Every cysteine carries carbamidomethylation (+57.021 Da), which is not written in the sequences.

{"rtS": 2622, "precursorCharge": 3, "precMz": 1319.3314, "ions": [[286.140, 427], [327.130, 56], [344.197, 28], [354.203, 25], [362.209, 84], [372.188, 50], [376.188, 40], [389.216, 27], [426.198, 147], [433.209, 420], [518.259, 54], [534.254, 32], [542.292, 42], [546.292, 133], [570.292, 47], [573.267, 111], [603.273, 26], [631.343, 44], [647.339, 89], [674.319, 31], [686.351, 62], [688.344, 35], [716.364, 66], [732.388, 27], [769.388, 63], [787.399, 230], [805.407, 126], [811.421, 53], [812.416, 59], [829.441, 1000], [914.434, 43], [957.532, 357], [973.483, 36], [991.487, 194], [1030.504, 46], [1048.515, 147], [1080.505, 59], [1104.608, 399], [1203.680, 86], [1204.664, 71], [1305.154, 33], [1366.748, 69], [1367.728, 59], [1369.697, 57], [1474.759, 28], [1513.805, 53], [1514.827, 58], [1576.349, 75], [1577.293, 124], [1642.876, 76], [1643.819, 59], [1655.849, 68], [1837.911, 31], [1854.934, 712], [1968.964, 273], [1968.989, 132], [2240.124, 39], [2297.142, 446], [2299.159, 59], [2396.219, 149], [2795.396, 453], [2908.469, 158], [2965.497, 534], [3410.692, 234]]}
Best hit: DAVFITSAWGLGENVVGGTINPDEFYVFKPTLEQNK
Est. probability: 99%
Elemental formula: C182H271N43O56 | Theoretical neutral mass: 3954.9680 Da | Matched intensity: 83% | Bonds covered: 25 of 35 | Source protein: Phosphoenolpyruvate synthase (ppsA, P56070) | Organism: Helicobacter pylori | Precursor neutral mass: 3954.972 Da | Residues the ladder does not order: D1-V3, S7-A8, N14-V15, G18-I20, P22-E24, Q34-K36
Explained peaks: {"b3": 286.14, "int(NPD)": 327.13, "int(FIT-H2O)": 344.20, "int(FIT)": 362.21, "y3-NH3": 372.19, "y3": 389.22, "b4": 433.21, "y4": 518.26, "b5": 546.29, "y5": 631.34, "b6": 647.34, "b7-H2O": 716.36, "y6": 732.39, "b8-H2O": 787.40, "b8": 805.41, "y7-H2O": 811.42, "y7-NH3": 812.42, "y7": 829.44, "y8": 957.53, "b9-H2O": 973.48, "b9": 991.49, "b10-H2O": 1030.50, "b10": 1048.52, "y9": 1104.61, "y10": 1203.68, "y23++": 1305.15, "y11": 1366.75, "y24++": 1369.70, "y12": 1513.81, "y15-NH3": 1837.91, "y15": 1854.93, "y16": 1968.96, "y19": 2240.12, "y20": 2297.14, "y21": 2396.22, "y25": 2795.40, "y26": 2908.47, "y27": 2965.50, "y31": 3410.69}

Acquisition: Recorded for this sample: organism: Helicobacter pylori. The peptides result from digestion with trypsin.